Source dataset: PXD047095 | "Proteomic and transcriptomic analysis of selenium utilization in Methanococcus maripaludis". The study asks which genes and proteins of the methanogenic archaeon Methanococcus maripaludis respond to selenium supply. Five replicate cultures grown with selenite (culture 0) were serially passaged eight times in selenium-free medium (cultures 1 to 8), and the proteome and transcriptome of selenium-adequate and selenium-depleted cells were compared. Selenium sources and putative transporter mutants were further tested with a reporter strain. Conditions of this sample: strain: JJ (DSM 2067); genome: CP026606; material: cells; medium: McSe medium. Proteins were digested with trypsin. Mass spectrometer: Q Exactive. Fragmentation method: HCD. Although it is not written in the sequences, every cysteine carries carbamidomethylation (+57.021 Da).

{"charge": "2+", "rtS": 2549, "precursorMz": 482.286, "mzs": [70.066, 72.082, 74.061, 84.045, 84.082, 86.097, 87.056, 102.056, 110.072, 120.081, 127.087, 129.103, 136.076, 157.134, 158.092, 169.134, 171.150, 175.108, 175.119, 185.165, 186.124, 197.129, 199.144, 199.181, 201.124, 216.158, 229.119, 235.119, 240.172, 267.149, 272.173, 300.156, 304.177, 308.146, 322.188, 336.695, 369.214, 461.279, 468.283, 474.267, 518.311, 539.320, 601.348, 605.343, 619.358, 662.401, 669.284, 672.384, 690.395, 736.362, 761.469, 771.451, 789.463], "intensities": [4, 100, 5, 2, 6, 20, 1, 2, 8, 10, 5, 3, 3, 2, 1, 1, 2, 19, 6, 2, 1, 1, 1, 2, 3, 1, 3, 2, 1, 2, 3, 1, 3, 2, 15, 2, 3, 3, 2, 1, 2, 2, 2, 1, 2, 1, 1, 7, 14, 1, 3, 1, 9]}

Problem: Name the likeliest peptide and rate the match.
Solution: AIHPVTAVVG, probability 98%

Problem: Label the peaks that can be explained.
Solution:
ion	m/z
imm P	70.066
imm V	72.082
imm T	74.061
imm L/I	86.097
imm H	110.072
a2	157.134
int PV-CO	169.134
int VV-CO	171.150
y2	175.108
int PV	197.129
int VV	199.144
int VT	201.124
int HP	235.119
b3-H2O	304.177
b3	322.188
b7-H2O²⁺	336.695
int PVTA	369.214
int PVTAV	468.283
b5	518.311
b6-H2O	601.348
b6	619.358
a7	662.401
b7-H2O	672.384
b7	690.395
a8	761.469
b8-H2O	771.451
b8	789.463

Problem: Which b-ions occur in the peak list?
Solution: b3, b5, b6, b7 and b8.

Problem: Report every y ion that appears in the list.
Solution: y2.

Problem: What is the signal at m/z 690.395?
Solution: m/z 690.395 is labelled b7, which refers to the first 7 residues (AIHPVTA), charge 1+.

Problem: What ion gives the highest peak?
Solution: The ion observed at m/z 72.082 is imm V. It represents the immonium ion of valine.